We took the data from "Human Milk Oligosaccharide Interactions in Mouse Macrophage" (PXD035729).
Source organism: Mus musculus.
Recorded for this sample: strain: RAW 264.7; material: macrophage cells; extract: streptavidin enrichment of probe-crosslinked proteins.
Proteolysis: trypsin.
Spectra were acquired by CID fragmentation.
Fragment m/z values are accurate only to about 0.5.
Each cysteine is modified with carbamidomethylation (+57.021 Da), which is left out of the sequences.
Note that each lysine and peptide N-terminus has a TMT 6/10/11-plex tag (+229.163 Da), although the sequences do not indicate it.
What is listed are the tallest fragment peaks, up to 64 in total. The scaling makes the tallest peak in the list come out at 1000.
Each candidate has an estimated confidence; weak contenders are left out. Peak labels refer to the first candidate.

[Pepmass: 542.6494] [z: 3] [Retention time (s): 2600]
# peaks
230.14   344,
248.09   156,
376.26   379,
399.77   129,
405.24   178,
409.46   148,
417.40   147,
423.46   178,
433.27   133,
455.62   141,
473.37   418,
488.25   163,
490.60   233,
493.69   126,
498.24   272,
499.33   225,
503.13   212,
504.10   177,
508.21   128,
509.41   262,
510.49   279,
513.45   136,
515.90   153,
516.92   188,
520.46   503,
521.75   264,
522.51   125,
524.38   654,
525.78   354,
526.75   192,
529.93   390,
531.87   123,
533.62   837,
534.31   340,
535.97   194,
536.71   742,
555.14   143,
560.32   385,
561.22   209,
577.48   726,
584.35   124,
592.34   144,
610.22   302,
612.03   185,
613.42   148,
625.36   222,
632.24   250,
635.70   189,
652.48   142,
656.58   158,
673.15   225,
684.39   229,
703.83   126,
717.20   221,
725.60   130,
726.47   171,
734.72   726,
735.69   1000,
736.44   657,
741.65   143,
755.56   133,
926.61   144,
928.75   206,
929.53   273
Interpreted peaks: 533.62 [b8++] | 536.71 [prec-H2O+++] | 577.48 [y8++ or b9++] | 473.37 [y2] | 560.32 [y3] | 376.26 [y1] | 455.62 [y6++]
First choice: GSVFPTFTSPK (good)
Formula: C71[13C]8H122N14[15N]2O20
Precursor mass error: +2.0 ppm
From protein: Sperm-associated microtubule inner protein 4 (Spmip4, Q9D5Y0)
Protein positions: 157-167
Observed mass: 1624.926 Da